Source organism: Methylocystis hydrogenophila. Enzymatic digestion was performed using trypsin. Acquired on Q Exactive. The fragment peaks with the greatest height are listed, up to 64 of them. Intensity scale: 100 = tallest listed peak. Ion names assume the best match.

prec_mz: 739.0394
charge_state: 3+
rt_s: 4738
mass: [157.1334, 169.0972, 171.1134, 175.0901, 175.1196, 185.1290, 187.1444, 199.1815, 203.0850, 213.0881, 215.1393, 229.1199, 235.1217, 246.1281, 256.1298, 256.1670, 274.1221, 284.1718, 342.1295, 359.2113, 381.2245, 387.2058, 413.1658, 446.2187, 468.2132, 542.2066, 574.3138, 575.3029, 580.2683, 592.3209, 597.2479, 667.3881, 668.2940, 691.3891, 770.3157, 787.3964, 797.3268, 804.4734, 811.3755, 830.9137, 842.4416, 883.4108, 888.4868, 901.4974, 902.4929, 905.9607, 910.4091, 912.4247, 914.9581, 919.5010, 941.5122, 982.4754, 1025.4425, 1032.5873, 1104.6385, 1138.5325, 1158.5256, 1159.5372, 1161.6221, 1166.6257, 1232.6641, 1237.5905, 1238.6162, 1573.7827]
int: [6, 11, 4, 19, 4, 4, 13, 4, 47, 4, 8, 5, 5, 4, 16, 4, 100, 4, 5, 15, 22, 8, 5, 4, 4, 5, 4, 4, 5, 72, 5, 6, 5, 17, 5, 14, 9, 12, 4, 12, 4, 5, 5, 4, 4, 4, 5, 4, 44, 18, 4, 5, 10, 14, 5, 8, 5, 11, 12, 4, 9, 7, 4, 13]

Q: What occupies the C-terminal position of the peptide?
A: Lysine (K).

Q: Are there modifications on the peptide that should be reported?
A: None.

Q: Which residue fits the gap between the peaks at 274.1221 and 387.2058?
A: Gap 113.0837: leucine or isoleucine (L/I), residue mass 113.0841.

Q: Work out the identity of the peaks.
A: 284.1718 y2 +HK; 381.2245 y3 +P; 592.3209 y5 +PN; 691.3891 y6 +V; 804.4734 y7 +L; 919.5010 y8 +D; 1032.5873 y9 +L; 1161.6221 y10 +E; 1232.6641 y11 +A; 1573.7827 y14 +PDE; 787.3964 y14++; 830.9137 y15++ +S; 914.9581 y17++ +PA; 203.0850 b2 +MA; 274.1221 b3 +A; 387.2058 b4 +L; 901.4974 y8-H2O; 905.9607 y17-H2O++; 175.0901 a2; 246.1281 a3; 359.2113 a4; 157.1334 AL-CO internal; 169.0972 PA internal; 185.1290 AL internal; 213.0881 PD internal; 229.1199 LD internal; 256.1298 PAS internal; 256.1670 AAL internal; 342.1295 PDE internal; 413.1658 PDEA internal; 542.2066 PDEAE internal; 597.2479 PASPDE internal; 902.4929 y8-H2O iso1

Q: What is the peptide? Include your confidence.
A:
* MAALPASPDEAELDLVPNPHK (99%)

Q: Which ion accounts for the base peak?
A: Ion: b3. m/z: 274.1221. Corresponds to the first 3 residues (MAA), charge 1+.

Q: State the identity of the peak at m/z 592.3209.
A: m/z 592.3209 is labelled y5, which refers to the last 5 residues (PNPHK), charge 1+.

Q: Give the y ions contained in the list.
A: y2, y3, y5, y6, y7, y8, y9, y10, y11, y14, y15 and y17.